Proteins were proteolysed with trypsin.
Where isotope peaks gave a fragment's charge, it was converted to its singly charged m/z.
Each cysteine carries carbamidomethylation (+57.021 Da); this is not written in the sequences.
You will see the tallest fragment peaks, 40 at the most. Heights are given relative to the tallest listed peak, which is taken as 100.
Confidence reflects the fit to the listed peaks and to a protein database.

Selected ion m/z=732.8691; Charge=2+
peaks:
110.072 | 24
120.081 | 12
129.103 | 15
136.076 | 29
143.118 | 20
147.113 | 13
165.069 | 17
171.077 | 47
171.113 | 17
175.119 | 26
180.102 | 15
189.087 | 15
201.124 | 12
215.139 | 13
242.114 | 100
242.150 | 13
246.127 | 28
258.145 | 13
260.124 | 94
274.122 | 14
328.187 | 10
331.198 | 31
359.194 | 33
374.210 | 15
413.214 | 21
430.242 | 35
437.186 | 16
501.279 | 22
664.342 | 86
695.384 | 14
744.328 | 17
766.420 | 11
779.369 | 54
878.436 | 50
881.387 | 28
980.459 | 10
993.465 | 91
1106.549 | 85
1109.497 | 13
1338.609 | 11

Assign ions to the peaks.
175.119 y1 +R
430.242 y4 +PTG
501.279 y5 +A
664.342 y6 +Y
779.369 y7 +D
878.436 y8 +V
993.465 y9 +D
1106.549 y10 +I
189.087 b2 +TS
260.124 b3 +A
359.194 b4 +V
413.214 y4-NH3
171.077 b2-H2O
242.114 b3-H2O
331.198 a4
143.118 AV-CO internal
171.113 AV internal
258.145 SAV internal
328.187 VID internal
136.076 imm Y

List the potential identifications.
TSAVIDVDYAPTGR (prob. 99%)

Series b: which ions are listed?
b2, b3 and b4.

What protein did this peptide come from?
DDB1- and CUL4-associated factor 13 (SFRICE_012214, A0A2H1V2I6, Spodoptera frugiperda), residues 284 to 297 (shared; other genes: 2).

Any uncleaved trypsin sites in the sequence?
There are none.

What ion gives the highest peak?
At m/z 242.114: b3-H2O, corresponding to the first 3 residues (TSA), charge 1+ after loss of water.